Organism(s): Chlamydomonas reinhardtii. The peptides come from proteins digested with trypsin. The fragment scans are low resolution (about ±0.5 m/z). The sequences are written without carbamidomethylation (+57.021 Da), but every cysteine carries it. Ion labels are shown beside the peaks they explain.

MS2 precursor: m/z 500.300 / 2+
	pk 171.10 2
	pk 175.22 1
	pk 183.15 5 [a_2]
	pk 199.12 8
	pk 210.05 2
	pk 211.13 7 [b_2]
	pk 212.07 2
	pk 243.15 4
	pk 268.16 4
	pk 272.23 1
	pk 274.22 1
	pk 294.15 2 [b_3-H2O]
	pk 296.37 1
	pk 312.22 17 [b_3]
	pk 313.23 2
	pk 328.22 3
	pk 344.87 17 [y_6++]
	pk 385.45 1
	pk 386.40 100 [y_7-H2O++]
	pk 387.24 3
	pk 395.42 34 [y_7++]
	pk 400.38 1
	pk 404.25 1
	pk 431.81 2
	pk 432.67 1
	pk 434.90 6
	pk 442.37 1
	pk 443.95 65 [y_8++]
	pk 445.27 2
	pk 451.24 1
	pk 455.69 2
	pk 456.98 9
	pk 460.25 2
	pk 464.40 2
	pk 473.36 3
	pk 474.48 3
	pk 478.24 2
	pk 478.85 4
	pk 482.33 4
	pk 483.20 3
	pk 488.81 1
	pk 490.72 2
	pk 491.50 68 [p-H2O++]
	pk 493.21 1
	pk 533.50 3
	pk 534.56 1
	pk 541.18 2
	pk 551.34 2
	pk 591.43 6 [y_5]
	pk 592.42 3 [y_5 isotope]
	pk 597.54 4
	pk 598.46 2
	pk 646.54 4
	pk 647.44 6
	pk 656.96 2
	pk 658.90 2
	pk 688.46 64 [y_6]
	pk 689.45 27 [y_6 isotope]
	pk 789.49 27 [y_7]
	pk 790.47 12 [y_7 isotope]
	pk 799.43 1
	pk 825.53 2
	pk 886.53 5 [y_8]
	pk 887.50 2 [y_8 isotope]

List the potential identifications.
LPTPFGLVR, probability 99%

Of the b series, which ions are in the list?
b2 and b3.

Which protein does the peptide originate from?
NADPH:adrenodoxin oxidoreductase, mitochondrial (CHLRE_13g562550v5, A0A2K3CZ17), residues 83 to 91.

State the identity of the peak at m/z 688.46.
The peak at m/z 688.46 is y_6: the last 6 residues (PFGLVR), charge 1+.